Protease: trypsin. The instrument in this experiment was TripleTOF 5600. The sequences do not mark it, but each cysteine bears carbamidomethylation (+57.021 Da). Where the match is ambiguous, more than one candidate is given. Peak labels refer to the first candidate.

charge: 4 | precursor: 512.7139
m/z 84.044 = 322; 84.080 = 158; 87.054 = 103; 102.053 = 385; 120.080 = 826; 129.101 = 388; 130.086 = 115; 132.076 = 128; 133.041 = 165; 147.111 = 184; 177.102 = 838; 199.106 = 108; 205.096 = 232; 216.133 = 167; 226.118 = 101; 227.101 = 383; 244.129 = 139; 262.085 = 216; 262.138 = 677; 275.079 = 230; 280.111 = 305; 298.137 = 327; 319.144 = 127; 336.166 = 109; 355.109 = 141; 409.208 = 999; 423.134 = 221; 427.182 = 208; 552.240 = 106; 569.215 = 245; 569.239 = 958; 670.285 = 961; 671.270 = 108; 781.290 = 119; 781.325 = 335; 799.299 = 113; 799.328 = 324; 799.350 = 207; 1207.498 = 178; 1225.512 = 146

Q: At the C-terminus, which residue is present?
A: K = lysine.

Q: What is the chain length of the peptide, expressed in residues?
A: 17 amino acid residues.

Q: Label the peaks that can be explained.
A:
* 84.044 = Imm-E-H2O
* 84.080 = Imm-K-NH3
* 87.054 = Imm-N
* 102.053 = Imm-E
* 120.080 = Imm-F
* 129.101 = y1-H2O
* 130.086 = y1-NH3
* 133.041 = Imm-C(cam)
* 147.111 = y1
* 177.102 = a2
* 199.106 = internal-PE-CO
* 205.096 = b2
* 216.133 = internal-SK
* 227.101 = internal-PE
* 244.129 = y2-H2O
* 262.085 = internal-TC
* 262.138 = y2
* 275.079 = internal-NC
* 298.137 = internal-PEA
* 319.144 = b3
* 409.208 = y3
* 423.134 = internal-CFD
* 427.182 = internal-PEAE
* 569.239 = y4
* 670.285 = y5
* 781.325 = y6-H2O
* 799.328 = y6
* 1207.498 = y10-H2O
* 1225.512 = y10

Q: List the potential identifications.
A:
#1 GFNCESKPEAEETCFDK, probability 0.99